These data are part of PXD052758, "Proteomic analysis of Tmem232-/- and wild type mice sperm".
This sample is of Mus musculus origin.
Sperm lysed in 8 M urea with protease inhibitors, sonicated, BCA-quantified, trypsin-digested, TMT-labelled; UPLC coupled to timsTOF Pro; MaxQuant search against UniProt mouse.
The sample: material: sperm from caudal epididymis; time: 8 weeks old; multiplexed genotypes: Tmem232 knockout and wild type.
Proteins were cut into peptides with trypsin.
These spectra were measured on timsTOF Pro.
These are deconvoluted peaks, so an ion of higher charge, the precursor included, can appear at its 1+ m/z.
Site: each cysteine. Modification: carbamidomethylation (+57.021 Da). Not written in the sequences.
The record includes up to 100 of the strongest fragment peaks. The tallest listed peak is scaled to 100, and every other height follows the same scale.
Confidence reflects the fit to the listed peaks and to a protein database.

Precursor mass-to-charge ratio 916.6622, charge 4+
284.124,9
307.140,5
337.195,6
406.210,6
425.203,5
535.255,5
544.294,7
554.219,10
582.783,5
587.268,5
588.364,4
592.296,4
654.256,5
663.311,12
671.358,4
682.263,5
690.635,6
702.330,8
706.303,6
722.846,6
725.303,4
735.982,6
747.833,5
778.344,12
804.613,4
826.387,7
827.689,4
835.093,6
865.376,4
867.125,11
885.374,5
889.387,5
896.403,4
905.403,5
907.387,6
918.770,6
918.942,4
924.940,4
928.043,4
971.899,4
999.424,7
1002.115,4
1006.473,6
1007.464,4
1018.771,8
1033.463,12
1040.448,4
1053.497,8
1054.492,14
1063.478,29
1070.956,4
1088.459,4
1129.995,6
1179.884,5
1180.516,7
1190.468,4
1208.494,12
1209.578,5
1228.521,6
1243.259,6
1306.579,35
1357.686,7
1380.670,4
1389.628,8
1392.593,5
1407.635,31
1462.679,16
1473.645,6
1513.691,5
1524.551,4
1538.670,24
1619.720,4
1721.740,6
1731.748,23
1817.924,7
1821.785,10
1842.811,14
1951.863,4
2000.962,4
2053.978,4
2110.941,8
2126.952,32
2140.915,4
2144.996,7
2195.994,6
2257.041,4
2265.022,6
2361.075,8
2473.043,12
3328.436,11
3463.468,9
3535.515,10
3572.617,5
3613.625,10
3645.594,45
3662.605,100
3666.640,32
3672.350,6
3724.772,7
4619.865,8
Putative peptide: no peptide assigned
Neutral mass: 3662.620 Da